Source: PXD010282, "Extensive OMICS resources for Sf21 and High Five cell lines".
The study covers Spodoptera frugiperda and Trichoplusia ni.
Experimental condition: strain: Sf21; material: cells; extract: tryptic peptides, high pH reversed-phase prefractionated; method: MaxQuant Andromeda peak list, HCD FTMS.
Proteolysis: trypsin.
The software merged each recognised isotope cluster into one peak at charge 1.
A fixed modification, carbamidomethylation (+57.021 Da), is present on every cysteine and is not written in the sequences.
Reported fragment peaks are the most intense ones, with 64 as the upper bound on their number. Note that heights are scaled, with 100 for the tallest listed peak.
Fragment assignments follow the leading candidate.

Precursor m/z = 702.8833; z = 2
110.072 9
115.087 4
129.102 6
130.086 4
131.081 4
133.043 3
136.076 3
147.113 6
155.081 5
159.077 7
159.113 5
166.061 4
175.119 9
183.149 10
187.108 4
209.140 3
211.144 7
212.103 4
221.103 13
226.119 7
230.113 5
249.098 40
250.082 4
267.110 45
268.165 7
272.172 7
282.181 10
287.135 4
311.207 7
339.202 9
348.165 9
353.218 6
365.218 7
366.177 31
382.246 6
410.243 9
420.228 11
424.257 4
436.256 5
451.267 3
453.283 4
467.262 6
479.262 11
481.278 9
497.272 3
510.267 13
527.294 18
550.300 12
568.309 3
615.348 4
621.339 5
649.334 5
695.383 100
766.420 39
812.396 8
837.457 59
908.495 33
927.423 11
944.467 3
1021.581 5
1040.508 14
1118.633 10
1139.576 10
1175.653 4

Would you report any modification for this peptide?
No.

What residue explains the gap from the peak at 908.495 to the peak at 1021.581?
A residue mass of 113.084, that of leucine or isoleucine (L/I), matches the observed gap of 113.086.

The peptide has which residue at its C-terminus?
Arginine, i.e. R.

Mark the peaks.
175.119 -> y1 | 527.294 -> y5 | 695.383 -> y7 | 766.420 -> y8 | 837.457 -> y9 | 908.495 -> y10 | 1021.581 -> y11 | 1118.633 -> y12 | 1175.653 -> y13 | 159.077 -> b2 | 230.113 -> b3 | 287.135 -> b4 | 497.272 -> b6 | 568.309 -> b7 | 510.267 -> y5-NH3 | 212.103 -> b3-H2O | 366.177 -> b5-H2O | 479.262 -> b6-H2O | 550.300 -> b7-H2O | 621.339 -> b8-H2O | 131.081 -> a2 | 155.081 -> internal GP | 183.149 -> internal PL-CO | 211.144 -> internal PL | 226.119 -> internal AGP | 268.165 -> internal GPL | 282.181 -> internal PLA | 339.202 -> internal AGPL | 353.218 -> internal PLAA | 424.257 -> internal PLAAA

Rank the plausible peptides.
* SAAGPLAAAPAPPSAR	very high

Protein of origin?
Probable aminopeptidase NPEPL1 isoform X1 (LOC118277556, A0A9R0DR62, Spodoptera frugiperda), residues 163 to 178; number of other genes with the same peptide: 1.

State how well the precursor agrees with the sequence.
theoretical_mz=702.8833; error=0.0 ppm.